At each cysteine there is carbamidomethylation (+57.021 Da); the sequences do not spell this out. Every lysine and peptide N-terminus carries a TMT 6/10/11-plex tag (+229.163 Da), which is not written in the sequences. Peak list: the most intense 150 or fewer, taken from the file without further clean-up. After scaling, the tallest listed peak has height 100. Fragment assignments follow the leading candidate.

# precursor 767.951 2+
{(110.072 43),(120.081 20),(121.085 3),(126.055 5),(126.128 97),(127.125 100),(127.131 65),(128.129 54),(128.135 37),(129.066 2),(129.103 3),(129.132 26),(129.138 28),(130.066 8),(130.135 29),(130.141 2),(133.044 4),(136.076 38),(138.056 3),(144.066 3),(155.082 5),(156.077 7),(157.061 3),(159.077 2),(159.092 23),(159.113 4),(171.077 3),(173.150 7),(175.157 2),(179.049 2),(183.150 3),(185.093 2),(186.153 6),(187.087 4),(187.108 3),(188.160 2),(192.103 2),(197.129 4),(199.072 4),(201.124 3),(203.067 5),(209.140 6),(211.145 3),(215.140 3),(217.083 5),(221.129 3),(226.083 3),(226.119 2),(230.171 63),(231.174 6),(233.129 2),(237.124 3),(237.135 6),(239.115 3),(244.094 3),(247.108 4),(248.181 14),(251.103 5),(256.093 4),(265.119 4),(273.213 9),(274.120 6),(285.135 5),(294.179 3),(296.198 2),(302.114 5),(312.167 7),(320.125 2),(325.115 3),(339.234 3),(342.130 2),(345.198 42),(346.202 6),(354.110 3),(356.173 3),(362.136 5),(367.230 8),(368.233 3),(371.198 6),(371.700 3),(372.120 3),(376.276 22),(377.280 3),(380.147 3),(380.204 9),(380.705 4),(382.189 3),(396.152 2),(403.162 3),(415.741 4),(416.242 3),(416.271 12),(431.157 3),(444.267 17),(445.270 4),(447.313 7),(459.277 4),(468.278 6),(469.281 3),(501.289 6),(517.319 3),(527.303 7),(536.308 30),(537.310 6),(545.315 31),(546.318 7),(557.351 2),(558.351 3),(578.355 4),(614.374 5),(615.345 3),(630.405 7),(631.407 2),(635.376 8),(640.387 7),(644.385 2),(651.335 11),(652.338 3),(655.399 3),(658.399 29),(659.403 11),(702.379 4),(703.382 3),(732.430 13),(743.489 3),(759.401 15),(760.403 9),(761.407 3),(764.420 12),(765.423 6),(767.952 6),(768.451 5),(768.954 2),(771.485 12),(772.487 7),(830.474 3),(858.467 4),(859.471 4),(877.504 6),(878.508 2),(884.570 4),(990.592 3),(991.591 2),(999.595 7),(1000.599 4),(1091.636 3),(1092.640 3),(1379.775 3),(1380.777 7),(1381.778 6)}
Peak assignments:
- y1 +K, 376.276
- y2 +C, 536.308
- y3 +D, 651.335
- y4 +L, 764.420
- y5 +I, 877.504
- y6 +L, 990.592
- y7 +T, 1091.636
- b1 +N[+0.9840], 345.198
- b2 +V, 444.267
- b3 +T, 545.315
- b4 +L, 658.399
- b5 +I, 771.485
- b6 +L, 884.570
- b7 +D, 999.595
- b3-H2O, 527.303
- b4-H2O, 640.387
- a2, 416.271
- a3, 517.319
- a4, 630.405
- a5, 743.489
- p(2+), 767.952
- immonium C(cam), 133.044
- whole tag, 230.171
- tag reporter, 126.128
- tag reporter, 127.125
- tag reporter, 127.131
- tag reporter, 128.129
- tag reporter, 128.135
- tag reporter, 129.132
- tag reporter, 129.138
- tag reporter, 130.135
- tag reporter, 130.141
- whole tag isotope, 231.174
- b1 isotope, 346.202
- y1 isotope, 377.280
- b2 isotope, 445.270
- y2 isotope, 537.310
- b3 isotope, 546.318
- a4 isotope, 631.407
- y3 isotope, 652.338
- b4 isotope, 659.403
- y4 isotope, 765.423
- p(2+) isotope, 768.451
- p(2+) 2nd isotope, 768.954
- b5 isotope, 772.487
- y5 isotope, 878.508
- y6 isotope, 991.591
- b7 isotope, 1000.599
- y7 isotope, 1092.640
Putative peptide: N[+0.9840]VTLILDCK
Reliability: 99%
Mods: deamidation on N1
Molecular formula: C62[13C]8H121N13[15N]2O20S
Monoisotopic mass: 1533.8842 Da
From protein: Collagen alpha-1(V) chain (Col5a1, O88207)
Protein's organism: Mus musculus
Neutral mass: 1533.887 Da
Residues the ladder does not order: none

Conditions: Sample origin: Mus musculus. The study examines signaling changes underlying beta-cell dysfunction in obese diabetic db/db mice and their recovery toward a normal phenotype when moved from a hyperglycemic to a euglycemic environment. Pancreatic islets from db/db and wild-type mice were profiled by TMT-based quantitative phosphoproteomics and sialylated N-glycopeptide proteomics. The sample: strain: C57BL/6J; material: pancreatic islets.